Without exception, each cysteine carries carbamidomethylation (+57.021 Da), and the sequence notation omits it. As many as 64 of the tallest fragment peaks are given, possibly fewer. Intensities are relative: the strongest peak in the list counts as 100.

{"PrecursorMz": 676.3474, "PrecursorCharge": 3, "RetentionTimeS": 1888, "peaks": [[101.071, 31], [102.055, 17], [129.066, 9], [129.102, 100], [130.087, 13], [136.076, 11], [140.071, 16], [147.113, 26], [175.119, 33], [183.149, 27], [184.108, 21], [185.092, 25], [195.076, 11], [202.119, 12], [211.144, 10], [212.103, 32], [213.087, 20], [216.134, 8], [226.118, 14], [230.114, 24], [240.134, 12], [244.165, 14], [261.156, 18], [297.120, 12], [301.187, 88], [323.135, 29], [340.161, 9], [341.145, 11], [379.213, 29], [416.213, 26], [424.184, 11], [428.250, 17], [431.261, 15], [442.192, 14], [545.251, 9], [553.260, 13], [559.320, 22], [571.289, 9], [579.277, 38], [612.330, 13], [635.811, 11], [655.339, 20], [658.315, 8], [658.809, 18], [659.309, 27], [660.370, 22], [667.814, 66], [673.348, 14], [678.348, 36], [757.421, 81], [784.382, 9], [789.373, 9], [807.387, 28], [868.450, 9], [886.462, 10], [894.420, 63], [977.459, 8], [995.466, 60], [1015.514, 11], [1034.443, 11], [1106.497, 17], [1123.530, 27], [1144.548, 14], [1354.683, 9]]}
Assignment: KAESKEPIEEEPTGAGLNK
ID confidence: almost certain
PTMs: none
Calculated monoisotopic mass: 2026.0219 Da
Backbone bonds with an ion: 11 of 18
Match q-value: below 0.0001
Organism: Homo sapiens
Annotation: 102.055 = imm E; 129.102 = y(1)-H2O; 130.087 = y(1)-NH3; 147.113 = y(1); 212.103 = internal-TGA-H2O; 216.134 = y(4)^2; 230.114 = internal-TGA; 261.156 = y(2); 301.187 = a(3); 379.213 = y(8)^2; 416.213 = b(4); 431.261 = y(4); 559.320 = y(6); 571.289 = b(10)^2; 635.811 = b(11)^2; 655.339 = b(6)-H2O; 660.370 = y(7); 673.348 = b(6); 757.421 = y(8); 868.450 = y(9)-H2O; 886.462 = y(9); 1015.514 = y(10); 1144.548 = y(11); 1354.683 = y(13)

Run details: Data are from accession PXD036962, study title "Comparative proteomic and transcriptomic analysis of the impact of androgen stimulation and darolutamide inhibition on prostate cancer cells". This one is from Homo sapiens. The sample: strain: VCaP; material: prostate cancer cell line. Protease for the digest: trypsin. Fragment spectra were generated by HCD and measured on Q Exactive Plus.